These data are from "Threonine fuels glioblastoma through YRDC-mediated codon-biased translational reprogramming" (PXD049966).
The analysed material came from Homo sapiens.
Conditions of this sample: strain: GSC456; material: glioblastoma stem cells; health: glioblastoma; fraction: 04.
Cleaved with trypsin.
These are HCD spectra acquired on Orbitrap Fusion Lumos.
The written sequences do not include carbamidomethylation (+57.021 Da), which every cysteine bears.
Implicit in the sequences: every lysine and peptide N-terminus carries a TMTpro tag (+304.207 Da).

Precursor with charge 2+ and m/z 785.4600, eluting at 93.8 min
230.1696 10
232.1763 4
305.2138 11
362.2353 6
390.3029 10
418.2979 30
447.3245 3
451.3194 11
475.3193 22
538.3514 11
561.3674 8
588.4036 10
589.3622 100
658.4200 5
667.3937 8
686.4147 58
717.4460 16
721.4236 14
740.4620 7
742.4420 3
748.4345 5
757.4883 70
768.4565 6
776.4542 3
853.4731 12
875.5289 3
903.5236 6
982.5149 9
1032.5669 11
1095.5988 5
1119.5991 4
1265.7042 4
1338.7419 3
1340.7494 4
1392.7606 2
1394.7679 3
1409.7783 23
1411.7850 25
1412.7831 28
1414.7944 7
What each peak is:
b(2)	475.3193
b(4)	717.4460
y(4)	853.4731
b(6)	1032.5669
y(2)	538.3514
tag ion	305.2138
y(1)	451.3194
b(3)	588.4036
y(5)	982.5149
y(3)	667.3937
b(5)	903.5236
b(1)	362.2353
y(6)	1095.5988
b(7)	1119.5991
p-H2O^2	776.4542
a(2)	447.3245
a(5)	875.5289
Possible peptides: {"GLLEWESK": "99%"}
Elemental formula: C60[13C]14H118N12[15N]4O20; Calculated mass: 1568.9059 Da; Precursor error: -0.3 ppm; Bond coverage: 7 of 7; From protein: Heterogeneous nuclear ribonucleoprotein L (HNRNPL, P14866); Protein's organism: Homo sapiens; Peptide ends: one end was not made by the enzyme